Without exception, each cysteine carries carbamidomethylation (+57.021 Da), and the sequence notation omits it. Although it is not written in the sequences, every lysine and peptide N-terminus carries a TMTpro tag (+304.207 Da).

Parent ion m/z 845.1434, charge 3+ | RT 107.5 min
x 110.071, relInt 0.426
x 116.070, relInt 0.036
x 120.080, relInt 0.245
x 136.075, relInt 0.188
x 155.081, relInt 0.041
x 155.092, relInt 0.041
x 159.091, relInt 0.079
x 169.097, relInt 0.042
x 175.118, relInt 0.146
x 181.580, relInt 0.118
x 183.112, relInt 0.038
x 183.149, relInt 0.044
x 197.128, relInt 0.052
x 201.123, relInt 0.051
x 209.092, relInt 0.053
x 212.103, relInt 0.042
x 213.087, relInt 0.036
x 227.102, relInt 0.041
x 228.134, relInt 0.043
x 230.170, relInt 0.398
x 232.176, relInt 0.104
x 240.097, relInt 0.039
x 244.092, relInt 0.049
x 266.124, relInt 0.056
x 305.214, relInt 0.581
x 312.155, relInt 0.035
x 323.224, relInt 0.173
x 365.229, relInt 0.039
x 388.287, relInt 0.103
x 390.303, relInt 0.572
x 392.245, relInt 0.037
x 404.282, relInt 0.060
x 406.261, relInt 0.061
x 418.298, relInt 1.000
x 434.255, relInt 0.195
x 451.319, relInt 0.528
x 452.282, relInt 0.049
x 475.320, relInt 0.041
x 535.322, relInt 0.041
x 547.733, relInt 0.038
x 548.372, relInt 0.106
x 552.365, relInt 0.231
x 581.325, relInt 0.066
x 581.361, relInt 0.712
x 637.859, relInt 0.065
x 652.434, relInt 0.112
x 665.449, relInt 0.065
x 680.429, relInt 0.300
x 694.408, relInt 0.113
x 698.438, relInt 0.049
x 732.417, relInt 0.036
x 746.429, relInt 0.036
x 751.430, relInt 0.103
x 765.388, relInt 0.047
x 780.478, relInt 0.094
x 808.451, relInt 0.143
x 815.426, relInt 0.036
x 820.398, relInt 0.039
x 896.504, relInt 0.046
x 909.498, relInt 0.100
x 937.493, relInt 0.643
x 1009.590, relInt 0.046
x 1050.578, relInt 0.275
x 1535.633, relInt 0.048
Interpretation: EFLGGEIPLHQLDDLTK
How sure: 99%
Molecular formula: C103[13C]14H187N23[15N]4O34
Theoretical neutral mass: 2532.4085 Da
Error: -0.0 ppm
Matched intensity: 42%
Bonds covered: 11 of 16
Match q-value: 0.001
Protein's organism: Mus musculus
Stretches of unproven order: P8-D13
Identified fragments: imm H 110.071, imm F 120.080, int LGG 228.134, int GGE 244.092, cleaved tag 305.214, a1 406.261, b1 434.255, y1 451.319, y2 552.365, b2 581.325, y3 665.449, b3 694.408, b4 751.430, y4 780.478, b5 808.451, a6 909.498, b6 937.493, b7 1050.578

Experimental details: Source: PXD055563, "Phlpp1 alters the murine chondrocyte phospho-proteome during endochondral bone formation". Species: Mus musculus. Sample details: material: chondrocytes; extract: total protein (unenriched); fraction: 03. The proteins had been digested by trypsin. Instrument: Orbitrap Fusion Lumos.